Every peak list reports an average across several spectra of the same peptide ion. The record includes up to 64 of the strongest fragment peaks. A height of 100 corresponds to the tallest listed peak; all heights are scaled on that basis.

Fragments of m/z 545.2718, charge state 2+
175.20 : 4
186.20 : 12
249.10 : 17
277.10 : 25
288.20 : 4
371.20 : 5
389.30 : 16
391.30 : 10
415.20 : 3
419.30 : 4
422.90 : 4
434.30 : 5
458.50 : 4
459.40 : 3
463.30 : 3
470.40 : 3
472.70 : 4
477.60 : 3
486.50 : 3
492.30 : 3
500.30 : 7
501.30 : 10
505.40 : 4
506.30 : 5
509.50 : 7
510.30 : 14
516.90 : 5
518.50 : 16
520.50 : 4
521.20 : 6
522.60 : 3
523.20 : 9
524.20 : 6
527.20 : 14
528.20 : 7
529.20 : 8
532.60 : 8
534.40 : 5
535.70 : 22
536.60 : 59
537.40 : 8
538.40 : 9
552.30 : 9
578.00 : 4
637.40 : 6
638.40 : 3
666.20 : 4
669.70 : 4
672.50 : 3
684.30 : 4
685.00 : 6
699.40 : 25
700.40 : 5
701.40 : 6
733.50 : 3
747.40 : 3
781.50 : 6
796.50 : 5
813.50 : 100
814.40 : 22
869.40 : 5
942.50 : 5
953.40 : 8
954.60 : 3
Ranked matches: {"FENFYTLR": "very high, 99%"}
Modifications: none; Share of listed intensity explained: 58%; Bond coverage: 7 of 7; Protein match: UPF0589 protein C32H8.01c (SPBC32H8.01c, Q9C0V9)
Assignments: 175.20 = y1 | 249.10 = a2 | 277.10 = b2 | 288.20 = y2 | 371.20 = y3-H2O | 389.30 = y3 | 391.30 = b3 | 510.30 = a4 | 521.20 = b4-NH3 | 534.40 = y4-H2O | 536.60 = parent-H2O++ | 538.40 = b4 | 552.30 = y4 | 684.30 = b5-NH3 | 699.40 = y5 | 700.40 = y5 isotope | 701.40 = b5 | 796.50 = y6-NH3 | 813.50 = y6 | 814.40 = y6 isotope | 942.50 = y7

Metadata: The specimen is from Schizosaccharomyces pombe. For these spectra the fragmentation method was CID. Fragment masses are of low resolution, good to about 0.5 m/z.